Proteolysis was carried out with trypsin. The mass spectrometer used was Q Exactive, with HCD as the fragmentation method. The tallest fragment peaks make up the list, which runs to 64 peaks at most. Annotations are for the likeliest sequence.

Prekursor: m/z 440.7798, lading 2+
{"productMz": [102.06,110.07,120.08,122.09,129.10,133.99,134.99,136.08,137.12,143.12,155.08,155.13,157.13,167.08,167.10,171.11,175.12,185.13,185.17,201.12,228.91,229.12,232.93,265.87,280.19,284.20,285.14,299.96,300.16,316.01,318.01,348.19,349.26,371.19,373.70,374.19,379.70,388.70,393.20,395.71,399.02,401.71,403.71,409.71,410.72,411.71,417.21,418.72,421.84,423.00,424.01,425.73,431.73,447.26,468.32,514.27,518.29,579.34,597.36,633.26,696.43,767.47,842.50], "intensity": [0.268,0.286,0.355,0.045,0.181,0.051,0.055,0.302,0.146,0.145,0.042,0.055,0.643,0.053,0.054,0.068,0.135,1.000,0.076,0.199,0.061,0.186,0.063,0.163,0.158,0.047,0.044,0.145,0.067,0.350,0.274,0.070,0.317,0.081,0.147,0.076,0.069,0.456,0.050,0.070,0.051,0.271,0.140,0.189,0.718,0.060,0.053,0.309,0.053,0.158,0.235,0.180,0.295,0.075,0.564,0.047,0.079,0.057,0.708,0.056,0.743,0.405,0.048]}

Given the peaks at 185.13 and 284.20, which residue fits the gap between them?
With a residue mass of 99.07, valine (V) matches the gap of 99.07.

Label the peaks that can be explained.
102.06,immonium E
157.13,a2
185.13,b2
284.20,b3
300.16,int AVE
468.32,y4
597.36,b6
696.43,b7
767.47,y7

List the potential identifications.
LAVEALVR[+10.0083], 99%